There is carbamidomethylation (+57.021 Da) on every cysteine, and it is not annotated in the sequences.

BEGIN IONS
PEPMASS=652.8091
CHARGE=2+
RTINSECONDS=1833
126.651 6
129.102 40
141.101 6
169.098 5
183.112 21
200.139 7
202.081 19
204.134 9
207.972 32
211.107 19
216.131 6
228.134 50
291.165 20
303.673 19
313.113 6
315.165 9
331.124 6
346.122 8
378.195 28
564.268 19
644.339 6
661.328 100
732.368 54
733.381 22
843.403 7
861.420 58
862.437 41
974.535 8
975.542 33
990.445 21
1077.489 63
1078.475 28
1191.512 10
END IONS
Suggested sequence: INSEEAPWSSGK
How sure: 0.99
Chemical formula: C56H85N15O21
Monoisotopic mass: 1303.6044 Da
Mass error: -0.6 ppm
Matched intensity: 72%
Bonds covered: 10 of 11
Precursor neutral mass: 1303.604 Da
Explained peaks:
129.102 → y1-H2O
141.101 → AP-CO internal
169.098 → AP internal
200.139 → a2
202.081 → NS internal
204.134 → y2
211.107 → b2-NH3
228.134 → b2
291.165 → y3
313.113 → NSE-H2O internal
315.165 → b3
331.124 → NSE internal
346.122 → SEE internal
378.195 → y4
564.268 → y5
661.328 → y6
732.368 → y7
843.403 → y8-H2O
861.420 → y8
990.445 → y9
1077.489 → y10
1191.512 → y11

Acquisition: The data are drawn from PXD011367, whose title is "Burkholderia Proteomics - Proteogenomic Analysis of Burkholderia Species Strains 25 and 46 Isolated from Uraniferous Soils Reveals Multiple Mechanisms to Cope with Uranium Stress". The sample comes from Burkholderia sp. H5.7(2011). Recorded for this sample: strain: SRS-46; genome: SAMN08567954; material: cells; treatment: uranyl nitrate; dose: 1000 µM uranium; time: 1 day; medium: 4 M medium with 0.04% yeast extract. Protease used: trypsin. The instrument in this experiment was Q Exactive.